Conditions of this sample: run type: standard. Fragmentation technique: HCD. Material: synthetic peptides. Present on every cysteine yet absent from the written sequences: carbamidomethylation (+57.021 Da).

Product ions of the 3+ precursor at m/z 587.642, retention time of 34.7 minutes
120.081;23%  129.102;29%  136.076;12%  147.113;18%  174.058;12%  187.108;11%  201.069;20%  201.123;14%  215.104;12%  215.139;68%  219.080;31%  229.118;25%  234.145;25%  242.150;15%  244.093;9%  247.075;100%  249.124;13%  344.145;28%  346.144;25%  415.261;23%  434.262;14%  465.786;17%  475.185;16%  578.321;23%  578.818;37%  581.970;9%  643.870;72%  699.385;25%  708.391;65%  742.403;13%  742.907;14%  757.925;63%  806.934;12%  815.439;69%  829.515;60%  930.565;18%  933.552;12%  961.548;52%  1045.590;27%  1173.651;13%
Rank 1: MDVEIQDTPGKISISK (confident, 99%)
Share of listed intensity explained: 79%; Backbone bonds with an ion: 11 of 15; Residues whose order the peaks leave open: P9-I12, S13-I14
Peak annotations:
120.081;23% [unknown]  129.102;29% [y1-H2O]  136.076;12% [unknown]  147.113;18% [y1]  174.058;12% [unknown]  187.108;11% [int. DV-CO]  201.069;20% [unknown]  201.123;14% [int. IS]  215.104;12% [int. DV]  215.139;68% [unknown]  219.080;31% [a2]  229.118;25% [int. VE]  234.145;25% [y2]  242.150;15% [int. IQ]  244.093;9% [int. QD]  247.075;100% [b2]  249.124;13% [unknown]  344.145;28% [int. DVE]  346.144;25% [b3]  415.261;23% [y8 2+]  434.262;14% [y4]  465.786;17% [y9 2+]  475.185;16% [b4]  578.321;23% [y11-H2O 2+]  578.818;37% [y11-NH3 2+]  581.970;9% [p-NH3 3+]  643.870;72% [y12 2+]  699.385;25% [y13-H2O 2+]  708.391;65% [y13 2+]  742.403;13% [unknown]  742.907;14% [unknown]  757.925;63% [y14 2+]  806.934;12% [y15-NH3 2+]  815.439;69% [y15 2+]  829.515;60% [y8]  930.565;18% [y9]  933.552;12% [unknown]  961.548;52% [unknown]  1045.590;27% [y10]  1173.651;13% [y11]